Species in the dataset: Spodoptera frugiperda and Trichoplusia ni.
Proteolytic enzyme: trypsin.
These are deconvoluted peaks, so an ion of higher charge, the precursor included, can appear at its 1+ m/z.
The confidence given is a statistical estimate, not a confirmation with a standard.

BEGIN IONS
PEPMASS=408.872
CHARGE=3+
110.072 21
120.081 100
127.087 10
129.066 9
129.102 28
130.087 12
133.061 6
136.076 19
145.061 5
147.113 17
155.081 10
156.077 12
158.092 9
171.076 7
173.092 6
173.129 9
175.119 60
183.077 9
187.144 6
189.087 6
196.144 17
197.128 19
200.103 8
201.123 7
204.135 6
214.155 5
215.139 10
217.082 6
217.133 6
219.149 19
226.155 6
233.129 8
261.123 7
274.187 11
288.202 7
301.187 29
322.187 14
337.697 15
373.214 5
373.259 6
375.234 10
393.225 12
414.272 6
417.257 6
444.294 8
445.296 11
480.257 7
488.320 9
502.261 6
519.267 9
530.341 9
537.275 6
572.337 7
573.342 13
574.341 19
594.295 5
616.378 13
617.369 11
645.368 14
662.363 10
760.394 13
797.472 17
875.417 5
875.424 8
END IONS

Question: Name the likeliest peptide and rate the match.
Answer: KPFEEGGSAFR
Confidence: 99%
Not ruled out: n/a

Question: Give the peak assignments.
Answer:
* 175.119 = y1
* 322.187 = y2
* 393.225 = y3
* 480.257 = y4
* 537.275 = y5
* 594.295 = y6
* 226.155 = b2
* 502.261 = b4
* 158.092 = y1-NH3
* 519.267 = y5-H2O
* 120.081 = immonium F

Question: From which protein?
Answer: Mitogen-activated protein kinase kinase kinase 7 (LOC118271699, A0A9R0ETR7, Spodoptera frugiperda), residues 215 to 225; it is shared, with other genes numbering 3.

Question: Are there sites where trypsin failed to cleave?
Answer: Count: 0.

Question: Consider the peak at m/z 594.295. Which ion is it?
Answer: m/z 594.295 is identified as y6, representing the last 6 residues (GGSAFR), charge 1+.